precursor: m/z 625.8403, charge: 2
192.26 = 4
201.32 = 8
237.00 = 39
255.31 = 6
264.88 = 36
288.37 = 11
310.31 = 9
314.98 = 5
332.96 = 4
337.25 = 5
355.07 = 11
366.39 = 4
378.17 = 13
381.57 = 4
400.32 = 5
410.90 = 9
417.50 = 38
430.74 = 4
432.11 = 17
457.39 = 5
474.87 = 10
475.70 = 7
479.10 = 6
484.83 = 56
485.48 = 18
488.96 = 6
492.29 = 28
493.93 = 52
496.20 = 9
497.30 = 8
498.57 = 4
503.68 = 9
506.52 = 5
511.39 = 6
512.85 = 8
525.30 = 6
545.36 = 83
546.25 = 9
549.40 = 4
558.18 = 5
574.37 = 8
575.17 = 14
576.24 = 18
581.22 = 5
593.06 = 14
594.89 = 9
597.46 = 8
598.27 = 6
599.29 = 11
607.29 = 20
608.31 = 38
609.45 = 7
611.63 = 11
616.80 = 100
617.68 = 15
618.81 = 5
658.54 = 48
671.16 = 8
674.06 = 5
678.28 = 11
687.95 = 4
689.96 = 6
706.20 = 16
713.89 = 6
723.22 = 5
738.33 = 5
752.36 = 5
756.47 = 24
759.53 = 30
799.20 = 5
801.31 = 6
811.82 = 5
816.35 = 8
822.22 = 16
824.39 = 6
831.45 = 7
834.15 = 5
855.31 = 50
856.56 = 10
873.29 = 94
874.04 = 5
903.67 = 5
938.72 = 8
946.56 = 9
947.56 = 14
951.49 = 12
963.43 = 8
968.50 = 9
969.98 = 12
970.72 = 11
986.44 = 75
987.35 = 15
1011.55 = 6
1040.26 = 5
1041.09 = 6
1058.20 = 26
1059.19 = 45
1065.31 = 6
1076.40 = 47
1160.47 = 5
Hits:
- TYLNTLQEIR [near certain, 99%]
Mods: none | Formula: C55H91N15O18 | Calculated mass: 1249.6667 Da | Share of listed intensity explained: 51% | Backbone bonds with an ion: 8 of 9 | Taxon: Oryza sativa
Explained peaks: 237.00 (a2); 264.88 (b2); 288.37 (y2); 378.17 (b3); 417.50 (y3); 492.29 (b4); 493.93 (y8²⁺); 545.36 (y4); 546.25 (y4 M+1); 575.17 (b5-H2O or y9²⁺); 576.24 (b5-NH3); 593.06 (b5); 616.80 (prec-H2O²⁺); 658.54 (y5); 706.20 (b6); 759.53 (y6); 816.35 (b7-H2O); 873.29 (y7); 946.56 (b8-NH3); 963.43 (b8); 968.50 (y8-H2O); 986.44 (y8); 987.35 (y8 M+1); 1076.40 (b9)

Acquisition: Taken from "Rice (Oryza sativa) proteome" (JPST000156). Sampled organism(s): Oryza sativa. Experimental condition: material: undifferentiated cultured cells; extract: tryptic digest; fraction: SCX fraction 2. Peptides were generated by digestion with trypsin. Spectra were acquired on LTQ Orbitrap. Fragment masses are of low resolution, good to about 0.5 m/z.